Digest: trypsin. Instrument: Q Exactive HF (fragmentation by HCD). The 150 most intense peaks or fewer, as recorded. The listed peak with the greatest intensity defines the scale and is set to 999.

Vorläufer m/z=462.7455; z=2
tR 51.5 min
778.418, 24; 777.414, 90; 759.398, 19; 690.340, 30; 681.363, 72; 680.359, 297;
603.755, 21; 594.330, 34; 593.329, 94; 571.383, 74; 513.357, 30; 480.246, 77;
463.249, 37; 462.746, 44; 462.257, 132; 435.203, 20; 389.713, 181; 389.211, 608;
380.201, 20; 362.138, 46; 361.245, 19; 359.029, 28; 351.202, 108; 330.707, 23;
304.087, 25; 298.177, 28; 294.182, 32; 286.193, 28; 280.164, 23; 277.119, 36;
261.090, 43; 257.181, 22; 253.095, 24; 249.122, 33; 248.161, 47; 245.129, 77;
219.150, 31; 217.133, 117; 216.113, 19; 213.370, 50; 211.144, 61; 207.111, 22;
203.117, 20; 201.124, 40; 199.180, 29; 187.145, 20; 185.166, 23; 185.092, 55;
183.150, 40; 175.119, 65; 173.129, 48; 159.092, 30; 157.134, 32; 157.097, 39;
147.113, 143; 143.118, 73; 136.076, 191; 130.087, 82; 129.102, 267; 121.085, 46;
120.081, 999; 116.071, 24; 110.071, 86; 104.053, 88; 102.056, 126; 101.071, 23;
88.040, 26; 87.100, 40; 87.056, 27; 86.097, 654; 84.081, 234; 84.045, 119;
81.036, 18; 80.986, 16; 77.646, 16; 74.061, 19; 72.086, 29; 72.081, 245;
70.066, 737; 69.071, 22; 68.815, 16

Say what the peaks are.
147.113 [y1 +K], 294.182 [y2 +F], 351.202 [y3 +G], 480.246 [y4 +E], 593.329 [y5 +I], 680.359 [y6 +S], 777.414 [y7 +P], 389.211 [y7 2+], 245.129 [b2 +FP], 129.102 [y1-H2O], 130.087 [y1-NH3], 759.398 [y7-H2O], 217.133 [a2], 462.746 [precursor 2+], 157.097 [internal PS-CO], 173.129 [internal SI-CO], 185.092 [internal PS], 201.124 [internal SI], 280.164 [internal PSI-H2O], 298.177 [internal PSI], 70.066 [imm P], 84.045 [imm E-H2O], 84.081 [imm K-NH3], 86.097 [imm L/I], 102.056 [imm E], 120.081 [imm F], 87.100 [imm L/I 13C], 121.085 [imm F 13C], 389.713 [y7 2+ 13C], 463.249 [precursor 2+ 13C], 594.330 [y5 13C], 681.363 [y6 13C], 778.418 [y7 13C]

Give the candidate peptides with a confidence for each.
FPSIEGFK
ID confidence: 99%

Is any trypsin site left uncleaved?
No.

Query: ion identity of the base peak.
The identity of the m/z 120.081 peak is imm F: the immonium ion of phenylalanine.